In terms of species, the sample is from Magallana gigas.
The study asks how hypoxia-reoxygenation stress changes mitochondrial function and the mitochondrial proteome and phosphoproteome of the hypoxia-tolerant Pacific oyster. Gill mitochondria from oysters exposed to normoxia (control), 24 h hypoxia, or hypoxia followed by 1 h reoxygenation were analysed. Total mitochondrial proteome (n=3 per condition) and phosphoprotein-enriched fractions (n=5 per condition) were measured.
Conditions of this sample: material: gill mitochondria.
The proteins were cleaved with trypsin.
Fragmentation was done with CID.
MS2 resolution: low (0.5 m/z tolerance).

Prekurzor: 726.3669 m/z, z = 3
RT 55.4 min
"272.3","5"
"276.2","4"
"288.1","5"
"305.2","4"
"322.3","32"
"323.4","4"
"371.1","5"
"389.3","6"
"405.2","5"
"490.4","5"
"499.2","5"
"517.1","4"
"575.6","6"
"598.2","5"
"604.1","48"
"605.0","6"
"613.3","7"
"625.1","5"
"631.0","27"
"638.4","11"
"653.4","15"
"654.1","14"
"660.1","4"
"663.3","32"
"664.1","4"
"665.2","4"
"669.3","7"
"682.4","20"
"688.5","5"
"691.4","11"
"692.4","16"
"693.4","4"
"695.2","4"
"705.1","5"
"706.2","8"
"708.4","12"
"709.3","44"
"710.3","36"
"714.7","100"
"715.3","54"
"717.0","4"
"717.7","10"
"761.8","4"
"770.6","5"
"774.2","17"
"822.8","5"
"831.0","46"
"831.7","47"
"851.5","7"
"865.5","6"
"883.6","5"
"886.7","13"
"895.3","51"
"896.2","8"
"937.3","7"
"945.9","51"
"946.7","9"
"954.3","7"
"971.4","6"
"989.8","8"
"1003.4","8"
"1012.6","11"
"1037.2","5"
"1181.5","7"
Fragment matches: 276.2 y5++, 638.4 y6 +S, 851.5 y8 +NV, 490.4 y9++ +K, 604.1 y12++ +GGL, 653.4 y13++ +V, 774.2 y15++ +QI, 831.0 y16++ +N, 895.3 y17++ +Q, 945.9 y18++ +T, 1003.4 y19++ +D, 288.1 b3 +DGD, 389.3 b4 +T, 517.1 b5 +Q, 971.4 b9, 770.6 b15++, 371.1 b4-H2O, 499.2 b5-H2O, 631.0 b6 or y18+++
Top hit: DGDTQNQIVGGLKNVSMVSSK
Match confidence: very strong, 99%
Mods: none | Calculated monoisotopic mass: 2176.0794 Da | Mass error: -0.2 ppm | Explained intensity: 34% | Order not shown by the fragments: D1-G2, Q7-I8, G10-L12, N14-V15, M17-K21